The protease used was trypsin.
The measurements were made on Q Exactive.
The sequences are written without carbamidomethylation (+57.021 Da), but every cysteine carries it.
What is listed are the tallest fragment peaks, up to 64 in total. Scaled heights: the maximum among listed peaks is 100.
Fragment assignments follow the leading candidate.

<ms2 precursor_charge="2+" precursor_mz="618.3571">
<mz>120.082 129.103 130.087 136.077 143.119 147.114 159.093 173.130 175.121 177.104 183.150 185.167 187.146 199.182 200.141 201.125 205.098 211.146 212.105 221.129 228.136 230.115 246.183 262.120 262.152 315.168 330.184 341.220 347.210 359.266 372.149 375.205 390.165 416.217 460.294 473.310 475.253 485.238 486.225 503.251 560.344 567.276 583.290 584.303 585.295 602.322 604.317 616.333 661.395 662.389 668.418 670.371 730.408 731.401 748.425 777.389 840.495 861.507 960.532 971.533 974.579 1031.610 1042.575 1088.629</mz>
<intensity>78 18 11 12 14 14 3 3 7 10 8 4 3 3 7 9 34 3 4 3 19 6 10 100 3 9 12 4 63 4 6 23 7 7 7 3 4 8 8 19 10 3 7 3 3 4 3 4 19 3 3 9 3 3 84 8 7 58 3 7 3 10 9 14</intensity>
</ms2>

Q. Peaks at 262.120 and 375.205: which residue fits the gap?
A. The match is leucine or isoleucine (L/I): gap 113.085, residue mass 113.084.

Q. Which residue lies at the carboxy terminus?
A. K, lysine.

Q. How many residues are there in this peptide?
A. Length: 12 residues.

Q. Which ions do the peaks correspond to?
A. y1 +K at 147.114, y2 +V at 246.183, y3 +L at 359.266, y4 +N at 473.310, y5 +S at 560.344, y6 +T at 661.395, y7 +S at 748.425, y8 +I at 861.507, y9 +L at 974.579, y10 +G at 1031.610, y11 +G at 1088.629, b2 +FG at 205.098, b3 +G at 262.120, b4 +L at 375.205, y1-H2O at 129.103, y1-NH3 at 130.087, y7-H2O at 730.408, y7-NH3 at 731.401, a2 at 177.104, a4 at 347.210, internal-IS-CO at 173.130, internal-NL-CO at 200.141, internal-IS at 201.125, internal-NL at 228.136, internal-SNL at 315.168, internal-GGLI at 341.220, internal-STSN at 390.165, internal-TSNL at 416.217, imm(F) at 120.082

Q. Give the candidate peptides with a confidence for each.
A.
1. FGGLISTSNLVK 99%

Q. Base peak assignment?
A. At m/z 262.120: b3, corresponding to the first 3 residues (FGG), charge 1+.

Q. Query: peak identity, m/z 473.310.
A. You are looking at y4 at m/z 473.310, which corresponds to the last 4 residues (NLVK), charge 1+.

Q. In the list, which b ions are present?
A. b2, b3 and b4.

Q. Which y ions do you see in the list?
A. y1, y2, y3, y4, y5, y6, y7, y8, y9, y10 and y11.